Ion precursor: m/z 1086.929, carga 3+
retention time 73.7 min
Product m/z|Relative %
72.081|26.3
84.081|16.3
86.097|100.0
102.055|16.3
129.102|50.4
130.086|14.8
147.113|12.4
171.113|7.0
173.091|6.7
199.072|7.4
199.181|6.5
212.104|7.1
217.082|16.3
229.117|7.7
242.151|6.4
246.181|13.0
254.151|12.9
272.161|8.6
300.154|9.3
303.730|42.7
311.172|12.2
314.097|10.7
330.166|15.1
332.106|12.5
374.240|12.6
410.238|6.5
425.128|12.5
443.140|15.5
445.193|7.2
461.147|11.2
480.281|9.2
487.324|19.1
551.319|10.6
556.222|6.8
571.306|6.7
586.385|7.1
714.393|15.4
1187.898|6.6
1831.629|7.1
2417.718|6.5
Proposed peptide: KVGMTQVFTESGELIAVTAVEATPNVVLQVK
P(correct): 60%
Observed mass: 3257.765 Da
Fragment ions:
| m/z | ion |
|---|---|
| 86.10 | Imm-L/I |
| 129.10 | y(1)-H2O |
| 72.08 | Imm-V |
| 487.32 | y(4) |
| 84.08 | Imm-K-NH3 |
| 102.06 | Imm-E |
| 130.09 | y(1)-NH3 |
| 246.18 | y(2) |
| 254.15 | AVT-H2O internal |
| 374.24 | y(3) |
| 147.11 | y(1) |
| 311.17 | PNV internal |
| 300.15 | GEL internal |
| 272.16 | AVT internal |
| 410.24 | PNVV internal |

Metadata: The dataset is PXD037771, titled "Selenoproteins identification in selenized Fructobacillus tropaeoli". Sample source (organism): Fructobacillus tropaeoli. Recorded for this sample: strain: CRL 2034; material: cell-free extract; medium: MRSf; time: 24 h growth; extract: size-exclusion chromatography selenium peak fraction, trypsin digest. The digesting enzyme was trypsin. Instrument = Q Exactive HF; fragmentation = HCD.